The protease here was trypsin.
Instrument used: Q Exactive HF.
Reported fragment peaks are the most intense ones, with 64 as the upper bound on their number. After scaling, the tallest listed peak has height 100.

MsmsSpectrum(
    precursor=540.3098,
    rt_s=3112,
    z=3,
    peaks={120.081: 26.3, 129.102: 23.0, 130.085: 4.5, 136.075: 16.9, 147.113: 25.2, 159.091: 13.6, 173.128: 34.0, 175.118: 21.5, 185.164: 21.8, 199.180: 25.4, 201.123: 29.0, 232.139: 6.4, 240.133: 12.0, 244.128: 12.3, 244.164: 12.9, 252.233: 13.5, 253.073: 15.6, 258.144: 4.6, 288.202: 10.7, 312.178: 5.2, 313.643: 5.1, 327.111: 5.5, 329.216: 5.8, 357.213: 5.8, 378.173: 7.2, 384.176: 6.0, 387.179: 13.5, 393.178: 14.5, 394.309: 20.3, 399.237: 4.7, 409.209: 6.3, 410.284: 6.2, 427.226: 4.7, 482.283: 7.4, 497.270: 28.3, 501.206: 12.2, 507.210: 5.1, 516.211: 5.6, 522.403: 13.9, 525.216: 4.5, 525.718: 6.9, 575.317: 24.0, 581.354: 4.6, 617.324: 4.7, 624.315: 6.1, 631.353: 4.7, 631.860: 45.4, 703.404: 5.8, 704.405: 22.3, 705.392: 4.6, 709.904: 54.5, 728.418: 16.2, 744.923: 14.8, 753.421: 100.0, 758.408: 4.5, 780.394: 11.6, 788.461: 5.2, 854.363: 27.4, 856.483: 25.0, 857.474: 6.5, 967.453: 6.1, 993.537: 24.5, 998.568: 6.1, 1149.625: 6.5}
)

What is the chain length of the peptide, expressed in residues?
Its length is 15 residues.

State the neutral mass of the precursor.
It is 1617.908 Da, since (m/z − 1.00728) × 3 gives that value.

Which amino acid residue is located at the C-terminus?
R, arginine.

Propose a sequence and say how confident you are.
ISGVLGVHQFVHIGR, 99%

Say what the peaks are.
753.421 is y14++, 709.904 is y13++, 631.860 is y11++, 173.128 is a2+, 201.123 is b2+, 497.270 is y8++, 120.081 is immonium F, 856.483 is y7+, 993.537 is y8+, 575.317 is y10++, 175.118 is y1+, 728.418 is y6+, 244.128 is int. SGV, 240.133 is b3-H2O+, 482.283 is y4+, 1149.625 is y10+, 232.139 is y2+, 357.213 is b4+, 329.216 is a4+, 581.354 is y5+, 258.144 is b3+